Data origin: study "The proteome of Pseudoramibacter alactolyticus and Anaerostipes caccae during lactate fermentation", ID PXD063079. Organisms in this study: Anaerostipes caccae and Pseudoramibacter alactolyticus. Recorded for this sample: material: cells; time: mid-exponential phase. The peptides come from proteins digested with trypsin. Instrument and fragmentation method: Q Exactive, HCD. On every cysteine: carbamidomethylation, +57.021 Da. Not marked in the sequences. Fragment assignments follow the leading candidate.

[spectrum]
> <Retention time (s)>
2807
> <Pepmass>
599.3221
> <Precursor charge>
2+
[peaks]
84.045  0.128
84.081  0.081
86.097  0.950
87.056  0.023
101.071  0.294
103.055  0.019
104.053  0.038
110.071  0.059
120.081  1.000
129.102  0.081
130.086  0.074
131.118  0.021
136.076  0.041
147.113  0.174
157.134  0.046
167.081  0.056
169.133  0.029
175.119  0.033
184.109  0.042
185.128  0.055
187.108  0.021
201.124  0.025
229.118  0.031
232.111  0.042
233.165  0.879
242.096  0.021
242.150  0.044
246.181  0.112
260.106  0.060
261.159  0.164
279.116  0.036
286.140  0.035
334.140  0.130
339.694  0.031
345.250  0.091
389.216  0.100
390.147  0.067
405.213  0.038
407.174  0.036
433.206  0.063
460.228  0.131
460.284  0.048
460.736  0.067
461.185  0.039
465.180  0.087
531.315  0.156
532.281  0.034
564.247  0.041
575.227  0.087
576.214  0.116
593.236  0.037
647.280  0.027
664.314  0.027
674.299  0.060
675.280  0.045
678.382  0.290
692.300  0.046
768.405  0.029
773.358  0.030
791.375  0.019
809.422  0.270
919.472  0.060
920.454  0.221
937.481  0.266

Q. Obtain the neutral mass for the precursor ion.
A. 1196.630 Da, i.e. (m/z − 1.00728) × 2.

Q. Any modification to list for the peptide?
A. No modification to report.

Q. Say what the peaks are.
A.
y1 +K	147.113
y2 +V	246.181
y3 +V	345.250
y5 +AD	531.315
y6 +F	678.382
y6^2	339.694
y7 +M	809.422
y7^2	405.213
y8 +Q	937.481
b2 +FI	261.159
b3 +Q	389.216
y1-H2O	129.102
y1-NH3	130.086
y8-H2O	919.472
y8-NH3	920.454
a2	233.165
int(QM-CO)	232.111
int(IQ)	242.150
int(QM)	260.106
int(MF)	279.116
int(ADV)	286.140
int(FAD)	334.140
int(QMF)	407.174
int(FADV)	433.206
int(MFAD)	465.180
immonium Q-NH3	84.045
immonium K-NH3	84.081
immonium L/I	86.097
immonium Q	101.071
immonium M	104.053
immonium F	120.081

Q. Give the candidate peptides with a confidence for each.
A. FIQMFADVVK
P(correct): 0.99

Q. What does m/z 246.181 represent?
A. That's y2 at m/z 246.181, in other words the last 2 residues (VK), charge 1+.